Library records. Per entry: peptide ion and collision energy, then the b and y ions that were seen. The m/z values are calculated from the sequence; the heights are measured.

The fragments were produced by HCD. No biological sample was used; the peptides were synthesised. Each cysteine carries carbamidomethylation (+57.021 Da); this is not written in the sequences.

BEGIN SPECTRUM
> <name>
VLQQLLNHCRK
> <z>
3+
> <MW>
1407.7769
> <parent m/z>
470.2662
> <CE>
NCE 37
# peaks
147.113|0.245 [y1]
213.160|0.265 [b2]
300.655|0.204 [y4++]
303.214|0.112 [y2]
357.677|0.102 [y5++]
414.219|0.235 [y6++]
463.245|0.571 [y3]
470.761|0.347 [y7++]
534.790|0.194 [y8++]
600.303|0.653 [y4]
655.362|0.194 [y10++]
714.346|1.000 [y5]
827.430|0.827 [y6]
940.515|0.714 [y7]
1068.573|0.296 [y8]
END SPECTRUM

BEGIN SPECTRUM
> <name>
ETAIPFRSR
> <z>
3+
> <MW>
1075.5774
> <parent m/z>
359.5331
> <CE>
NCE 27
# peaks
175.119|0.030 [y1]
283.164|0.020 [y4++]
331.690|1.000 [y5++]
388.232|0.110 [y6++]
423.751|0.280 [y7++]
474.275|0.060 [y8++]
662.373|0.040 [y5]
END SPECTRUM

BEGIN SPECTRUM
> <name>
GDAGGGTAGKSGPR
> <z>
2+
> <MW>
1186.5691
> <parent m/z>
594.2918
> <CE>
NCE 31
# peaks
173.056|0.070 [b2]
175.119|0.020 [y1]
244.093|0.070 [b3]
272.172|0.030 [y2]
301.114|0.050 [b4]
329.193|0.070 [y3]
336.693|0.010 [y7++]
358.136|0.030 [b5]
387.217|0.040 [y8++]
415.157|0.020 [b6]
415.728|0.110 [y9++]
416.225|0.190 [y4]
444.238|0.190 [y10++]
472.749|0.510 [y11++]
508.268|1.000 [y12++]
516.205|0.030 [b7]
544.320|0.050 [y5]
565.781|0.120 [y13++]
587.242|0.020 [b8]
601.342|0.290 [y6]
672.379|0.250 [y7]
773.426|0.130 [y8]
830.448|0.140 [y9]
859.390|0.020 [b11]
887.469|0.200 [y10]
944.491|0.210 [y11]
1015.528|0.040 [y12]
END SPECTRUM

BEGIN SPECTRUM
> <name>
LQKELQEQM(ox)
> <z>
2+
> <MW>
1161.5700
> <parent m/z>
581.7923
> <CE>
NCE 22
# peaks
166.053|0.721 [y1]
242.150|0.721 [b2]
294.112|0.302 [y2]
370.245|0.116 [b3]
423.154|0.302 [y3]
435.240|0.023 [b7++]
499.287|0.302 [b4]
525.250|0.163 [y8++]
551.213|0.419 [y4]
612.372|0.488 [b5]
664.297|0.116 [y5]
740.430|0.535 [b6]
793.340|0.233 [y6]
869.473|0.326 [b7]
921.435|1.000 [y7]
997.531|0.512 [b8]
1049.493|0.070 [y8]
END SPECTRUM

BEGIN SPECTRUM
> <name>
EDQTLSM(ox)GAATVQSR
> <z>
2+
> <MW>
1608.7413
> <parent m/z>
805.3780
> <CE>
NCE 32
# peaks
175.119|0.143 [y1]
262.151|0.143 [y2]
373.135|0.156 [b3]
390.210|0.247 [y3]
474.183|0.221 [b4]
489.278|0.117 [y4]
587.267|0.078 [b5]
590.326|0.286 [y5]
661.363|0.428 [y6]
732.400|0.117 [y7]
789.421|0.896 [y8]
936.457|0.364 [y9]
1023.489|1.000 [y10]
1136.573|0.286 [y11]
1220.546|0.130 [b12]
1237.620|0.130 [y12]
END SPECTRUM

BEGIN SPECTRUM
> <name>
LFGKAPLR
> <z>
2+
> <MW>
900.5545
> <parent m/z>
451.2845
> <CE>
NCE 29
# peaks
175.119|0.400 [y1]
261.160|0.130 [b2]
288.203|0.170 [y2]
292.698|0.050 [y5++]
318.181|0.020 [b3]
321.208|0.220 [y6++]
385.256|0.200 [y3]
394.742|0.500 [y7++]
456.293|0.400 [y4]
517.313|0.030 [b5]
584.388|1.000 [y5]
641.409|1.000 [y6]
788.478|0.160 [y7]
END SPECTRUM